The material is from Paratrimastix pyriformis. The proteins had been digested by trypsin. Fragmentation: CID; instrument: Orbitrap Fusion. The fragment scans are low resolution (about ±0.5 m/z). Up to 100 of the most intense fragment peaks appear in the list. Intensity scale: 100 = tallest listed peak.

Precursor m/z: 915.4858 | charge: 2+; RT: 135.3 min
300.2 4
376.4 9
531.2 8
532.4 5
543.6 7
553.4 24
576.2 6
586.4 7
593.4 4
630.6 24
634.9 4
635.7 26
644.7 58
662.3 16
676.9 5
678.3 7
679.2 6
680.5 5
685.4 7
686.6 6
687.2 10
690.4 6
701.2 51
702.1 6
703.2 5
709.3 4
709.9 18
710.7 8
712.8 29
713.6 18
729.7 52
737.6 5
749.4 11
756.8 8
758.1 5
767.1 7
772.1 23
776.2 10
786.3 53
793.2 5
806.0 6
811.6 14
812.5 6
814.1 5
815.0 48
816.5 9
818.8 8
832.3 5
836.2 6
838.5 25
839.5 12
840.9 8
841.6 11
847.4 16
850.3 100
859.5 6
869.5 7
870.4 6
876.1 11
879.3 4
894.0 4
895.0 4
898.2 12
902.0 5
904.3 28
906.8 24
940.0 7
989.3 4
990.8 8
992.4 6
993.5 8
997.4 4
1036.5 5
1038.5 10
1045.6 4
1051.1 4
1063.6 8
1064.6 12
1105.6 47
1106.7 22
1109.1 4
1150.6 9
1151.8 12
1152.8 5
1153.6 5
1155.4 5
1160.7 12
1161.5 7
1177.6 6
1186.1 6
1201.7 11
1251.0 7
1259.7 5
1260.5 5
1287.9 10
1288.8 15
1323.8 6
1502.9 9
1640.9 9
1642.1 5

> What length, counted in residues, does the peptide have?
Residue count: 16.

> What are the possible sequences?
(tmt)-VAMFC(cam)PGASHIGLGAL (high)

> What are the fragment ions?
850.3 is b15++; 644.7 is b10++; 786.3 is b13++; 729.7 is b12++; 701.2 is b11++; 838.5 is y9 or b5; 906.8 is precursor-H2O++; 662.3 is y7-H2O; 749.4 is y8-H2O; 1150.6 is b9; 531.2 is b3; 1063.6 is b8; 678.3 is b4; 680.5 is y7; 1045.6 is b8-H2O

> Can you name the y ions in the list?
y7.

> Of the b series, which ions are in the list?
b3, b4, b8, b9, b10, b11, b12, b13 and b15.

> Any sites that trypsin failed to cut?
Zero missed sites.

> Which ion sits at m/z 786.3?
The ion b13++ gives the peak at m/z 786.3; it corresponds to the first 13 residues (VAMFCPGASHIGL), charge 2+.